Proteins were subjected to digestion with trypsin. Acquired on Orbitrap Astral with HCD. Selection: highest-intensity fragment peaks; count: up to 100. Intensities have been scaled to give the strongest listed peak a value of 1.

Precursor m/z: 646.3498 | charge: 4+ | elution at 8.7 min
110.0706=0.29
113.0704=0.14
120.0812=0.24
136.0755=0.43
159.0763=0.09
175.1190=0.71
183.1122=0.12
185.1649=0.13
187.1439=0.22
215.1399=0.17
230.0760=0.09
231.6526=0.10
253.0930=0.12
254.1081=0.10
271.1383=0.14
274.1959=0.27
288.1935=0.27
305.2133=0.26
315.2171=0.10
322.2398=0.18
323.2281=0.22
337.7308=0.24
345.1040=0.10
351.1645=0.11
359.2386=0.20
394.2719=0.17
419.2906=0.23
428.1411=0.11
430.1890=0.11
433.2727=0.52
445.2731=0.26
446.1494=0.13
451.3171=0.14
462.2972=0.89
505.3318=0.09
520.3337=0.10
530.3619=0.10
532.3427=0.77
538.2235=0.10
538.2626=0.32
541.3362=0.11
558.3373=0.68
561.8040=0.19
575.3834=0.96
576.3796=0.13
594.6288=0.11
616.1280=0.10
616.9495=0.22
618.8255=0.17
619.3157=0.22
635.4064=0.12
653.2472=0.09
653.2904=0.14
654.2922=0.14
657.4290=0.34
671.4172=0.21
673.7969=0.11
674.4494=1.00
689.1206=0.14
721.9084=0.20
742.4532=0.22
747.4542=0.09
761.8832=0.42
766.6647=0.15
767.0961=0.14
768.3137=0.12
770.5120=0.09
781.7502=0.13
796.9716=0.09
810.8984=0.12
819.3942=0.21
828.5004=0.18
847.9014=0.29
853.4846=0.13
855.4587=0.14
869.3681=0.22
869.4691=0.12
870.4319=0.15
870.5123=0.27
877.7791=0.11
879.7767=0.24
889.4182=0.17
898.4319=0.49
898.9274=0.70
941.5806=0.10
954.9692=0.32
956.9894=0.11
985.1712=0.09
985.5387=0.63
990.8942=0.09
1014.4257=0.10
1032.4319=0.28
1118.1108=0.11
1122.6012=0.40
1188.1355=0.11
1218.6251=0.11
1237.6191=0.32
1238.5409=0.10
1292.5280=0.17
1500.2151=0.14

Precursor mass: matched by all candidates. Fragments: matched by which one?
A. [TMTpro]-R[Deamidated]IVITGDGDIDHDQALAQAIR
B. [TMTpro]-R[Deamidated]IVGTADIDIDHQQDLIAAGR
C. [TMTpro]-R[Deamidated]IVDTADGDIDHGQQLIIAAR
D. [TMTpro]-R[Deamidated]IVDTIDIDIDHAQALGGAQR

A - [TMTpro]-R[Deamidated]IVITGDGDIDHDQALAQAIR.

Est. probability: 0.90
Annotation: 110.0706 [immonium H], 159.0763 [internal TG], 175.1190 [y1], 187.1439 [internal IT-CO], 215.1399 [internal IT], 230.0760 [internal GDG], 231.6526 [b1++], 253.0930 [internal DH], 271.1383 [internal AQA], 288.1935 [b2++], 305.2133 [cleaved tag], 337.7308 [b3++], 345.1040 [internal GDGD], 359.2386 [y3], 394.2719 [b4++], 462.2972 [b1], 558.3373 [y5], 561.8040 [y10++], 575.3834 [b2], 619.3157 [y11++], 657.4290 [b3-NH3], 671.4172 [y6], 674.4494 [b3], 742.4532 [y7], 761.8832 [y14++], 770.5120 [b4-NH3], 819.3942 [y15++], 847.9014 [y16++], 853.4846 [y8-NH3], 870.5123 [y8], 889.4182 [y17-H2O++], 898.4319 [y17++], 898.9274 [y17++ 13C], 954.9692 [y18++], 985.5387 [y9], 1122.6012 [y10], 1237.6191 [y11]